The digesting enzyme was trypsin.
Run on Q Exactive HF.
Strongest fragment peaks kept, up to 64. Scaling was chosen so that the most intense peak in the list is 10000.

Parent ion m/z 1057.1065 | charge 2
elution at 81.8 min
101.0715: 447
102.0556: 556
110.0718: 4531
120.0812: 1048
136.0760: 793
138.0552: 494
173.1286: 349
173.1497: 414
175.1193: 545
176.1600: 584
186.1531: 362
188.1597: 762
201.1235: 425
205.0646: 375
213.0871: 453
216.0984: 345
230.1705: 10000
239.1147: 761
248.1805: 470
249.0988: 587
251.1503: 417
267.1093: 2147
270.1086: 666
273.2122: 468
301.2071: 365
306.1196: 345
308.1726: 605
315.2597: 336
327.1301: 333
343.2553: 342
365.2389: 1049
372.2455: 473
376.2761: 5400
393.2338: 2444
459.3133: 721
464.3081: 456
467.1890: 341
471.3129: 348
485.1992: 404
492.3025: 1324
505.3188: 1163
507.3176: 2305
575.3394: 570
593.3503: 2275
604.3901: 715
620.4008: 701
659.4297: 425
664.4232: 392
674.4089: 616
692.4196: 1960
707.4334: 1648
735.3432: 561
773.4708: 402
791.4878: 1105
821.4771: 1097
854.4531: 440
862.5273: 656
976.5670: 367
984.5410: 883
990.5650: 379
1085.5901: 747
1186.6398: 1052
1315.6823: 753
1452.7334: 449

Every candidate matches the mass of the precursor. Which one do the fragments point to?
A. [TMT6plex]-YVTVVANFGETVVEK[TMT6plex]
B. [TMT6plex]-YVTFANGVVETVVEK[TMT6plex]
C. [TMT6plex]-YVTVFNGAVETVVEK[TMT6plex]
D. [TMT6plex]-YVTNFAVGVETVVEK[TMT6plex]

[TMT6plex]-YVTVVANFGETVVEK[TMT6plex], labeled A. b and y ions that find a matching peak: 11 for A, 6 for B, 7 for C and 7 for D.

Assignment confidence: confident
Labelled peaks:
102.0556: E immonium
120.0812: F immonium
136.0760: Y immonium
230.1705: whole tag
365.2389: a1
376.2761: y1
393.2338: b1
464.3081: a2
492.3025: b2
505.3188: y2
575.3394: b3-H2O
593.3503: b3
604.3901: y3
664.4232: a4
674.4089: b4-H2O
692.4196: b4
773.4708: b5-H2O
791.4878: b5
862.5273: b6
976.5670: b7
990.5650: y7